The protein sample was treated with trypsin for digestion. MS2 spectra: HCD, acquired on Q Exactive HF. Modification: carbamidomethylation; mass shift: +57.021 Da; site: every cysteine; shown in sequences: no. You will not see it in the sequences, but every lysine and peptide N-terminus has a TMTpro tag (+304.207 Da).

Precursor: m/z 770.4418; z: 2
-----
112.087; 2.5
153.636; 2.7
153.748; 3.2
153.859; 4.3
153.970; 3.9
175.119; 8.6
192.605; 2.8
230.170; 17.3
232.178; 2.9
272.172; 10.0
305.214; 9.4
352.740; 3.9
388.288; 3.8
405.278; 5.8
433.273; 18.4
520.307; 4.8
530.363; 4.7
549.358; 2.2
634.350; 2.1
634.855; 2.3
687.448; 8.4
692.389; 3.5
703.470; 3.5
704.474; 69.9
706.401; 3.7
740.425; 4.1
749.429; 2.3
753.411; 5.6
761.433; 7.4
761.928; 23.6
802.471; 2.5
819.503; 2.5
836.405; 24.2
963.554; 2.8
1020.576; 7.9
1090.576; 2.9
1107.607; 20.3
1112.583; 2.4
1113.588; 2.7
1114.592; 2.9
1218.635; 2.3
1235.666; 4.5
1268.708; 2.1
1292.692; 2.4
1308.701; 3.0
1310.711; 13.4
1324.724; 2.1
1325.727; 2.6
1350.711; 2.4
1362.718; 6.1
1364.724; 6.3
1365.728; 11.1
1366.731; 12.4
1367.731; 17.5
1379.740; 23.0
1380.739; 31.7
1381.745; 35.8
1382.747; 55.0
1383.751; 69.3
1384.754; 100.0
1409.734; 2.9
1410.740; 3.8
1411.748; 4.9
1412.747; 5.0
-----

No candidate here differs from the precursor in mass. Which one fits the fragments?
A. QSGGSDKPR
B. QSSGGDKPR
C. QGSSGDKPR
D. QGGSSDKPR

A, sequence QSGGSDKPR.

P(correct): 99%
What each peak is: {"175.119": "y1", "272.172": "y2", "704.474": "y3", "819.503": "y4", "963.554": "y6", "1020.576": "y7", "1107.607": "y8", "433.273": "b1", "520.307": "b2", "634.350": "b4", "836.405": "b6", "1268.708": "b7", "634.855": "b7²⁺", "687.448": "y3-NH3", "802.471": "y4-NH3", "1090.576": "y8-NH3", "405.278": "a1", "761.433": "precursor-H2O²⁺", "761.928": "precursor-NH3²⁺", "692.389": "int GSDK", "112.087": "imm(R-NH3)", "305.214": "intact tag"}